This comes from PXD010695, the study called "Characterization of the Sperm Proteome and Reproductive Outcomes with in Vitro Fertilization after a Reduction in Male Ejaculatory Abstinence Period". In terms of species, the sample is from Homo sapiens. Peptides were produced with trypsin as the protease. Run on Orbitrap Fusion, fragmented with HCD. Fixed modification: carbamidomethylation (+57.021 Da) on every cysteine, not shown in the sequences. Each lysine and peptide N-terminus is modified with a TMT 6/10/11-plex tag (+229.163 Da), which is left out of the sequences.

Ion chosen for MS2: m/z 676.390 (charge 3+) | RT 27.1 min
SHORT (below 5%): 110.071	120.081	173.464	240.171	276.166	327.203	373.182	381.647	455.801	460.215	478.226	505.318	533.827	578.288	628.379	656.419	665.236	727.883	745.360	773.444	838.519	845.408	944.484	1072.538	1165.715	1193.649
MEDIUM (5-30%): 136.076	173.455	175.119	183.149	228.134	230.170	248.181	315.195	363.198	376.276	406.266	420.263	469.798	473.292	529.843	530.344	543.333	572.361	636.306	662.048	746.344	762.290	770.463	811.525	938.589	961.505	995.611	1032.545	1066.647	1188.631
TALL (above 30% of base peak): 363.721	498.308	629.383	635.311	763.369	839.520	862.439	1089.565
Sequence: TAAVGPLVGAVVQGTNSTR (90%)
Calculated mass: 2026.1374 Da
Explained intensity: 62%
Backbone bonds with an ion: 14 of 18
Organism: Homo sapiens
Neutral mass: 2026.148 Da
Peak labels:
| m/z | ion |
|---|---|
| 175.12 | y1 |
| 228.13 | internal VQ |
| 230.17 | intact tag |
| 276.17 | y2 |
| 327.20 | internal VVQ |
| 363.20 | y3 |
| 373.18 | y7-H2O²⁺ |
| 460.22 | y4-NH3 |
| 473.29 | b3 |
| 572.36 | b4 |
| 578.29 | y5 |
| 629.38 | b5 |
| 635.31 | y6 |
| 745.36 | y7-H2O |
| 746.34 | y7-NH3 |
| 763.37 | y7 |
| 811.53 | a7 |
| 839.52 | b7 |
| 845.41 | y8-NH3 |
| 862.44 | y8 |
| 938.59 | b8 |
| 944.48 | y9-NH3 |
| 961.51 | y9 |
| 995.61 | b9 |
| 1032.55 | y10 |
| 1066.65 | b10 |
| 1072.54 | y11-NH3 |
| 1089.57 | y11 |
| 1165.72 | b11 |
| 1188.63 | y12 |